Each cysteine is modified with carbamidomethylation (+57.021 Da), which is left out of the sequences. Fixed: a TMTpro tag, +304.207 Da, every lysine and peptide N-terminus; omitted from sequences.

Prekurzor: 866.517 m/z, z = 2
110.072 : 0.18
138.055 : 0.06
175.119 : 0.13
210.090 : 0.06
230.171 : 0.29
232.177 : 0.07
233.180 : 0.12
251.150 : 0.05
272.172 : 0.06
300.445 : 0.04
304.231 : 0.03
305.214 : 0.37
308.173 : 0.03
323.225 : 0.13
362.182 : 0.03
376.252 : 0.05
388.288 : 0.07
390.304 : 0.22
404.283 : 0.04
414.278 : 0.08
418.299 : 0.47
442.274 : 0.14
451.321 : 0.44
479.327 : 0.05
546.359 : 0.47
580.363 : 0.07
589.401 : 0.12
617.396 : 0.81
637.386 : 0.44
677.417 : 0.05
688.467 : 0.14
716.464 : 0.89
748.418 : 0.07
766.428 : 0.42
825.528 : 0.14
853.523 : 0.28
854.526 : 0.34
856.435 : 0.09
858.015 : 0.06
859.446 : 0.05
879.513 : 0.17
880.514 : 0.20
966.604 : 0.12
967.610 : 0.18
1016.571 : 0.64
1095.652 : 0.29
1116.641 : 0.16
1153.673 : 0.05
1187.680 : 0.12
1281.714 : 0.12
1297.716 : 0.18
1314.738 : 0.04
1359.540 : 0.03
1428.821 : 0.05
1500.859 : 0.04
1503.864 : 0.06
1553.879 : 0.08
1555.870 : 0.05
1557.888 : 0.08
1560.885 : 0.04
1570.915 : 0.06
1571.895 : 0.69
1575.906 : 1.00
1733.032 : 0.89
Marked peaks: {"imm H": 110.072, "int(HL)": 251.150, "whole tag": 305.214, "int(AVH)": 308.173, "a1": 390.304, "b1": 418.299, "y1": 451.321, "b2": 546.359, "y2": 580.363, "a3": 589.401, "b3": 617.396, "y3": 637.386, "a4": 688.467, "b4": 716.464, "y4-H2O": 748.418, "y4": 766.428, "a5": 825.528, "b5": 853.523, "y5": 879.513, "b6": 966.604, "y6": 1016.571, "b7": 1095.652, "b9": 1281.714, "y9-NH3": 1297.716, "y9": 1314.738}
Peptide call: LQAVHLEGEK - 0.99
Modifications: only the fixed ones
Explained intensity: 55%
Protein match: Myomesin-2 (MYOM2, P54296)
Location: 486-495
Taxon: Homo sapiens

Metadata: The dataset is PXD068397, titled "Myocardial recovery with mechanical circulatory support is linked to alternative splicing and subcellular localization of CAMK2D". The sample was prepared from Homo sapiens. Protease for the digest: trypsin. What were the spectra measured on? Q Exactive HF-X. Peaks come from MaxQuant's processed lists, in which most multiply charged fragments are given as 1+.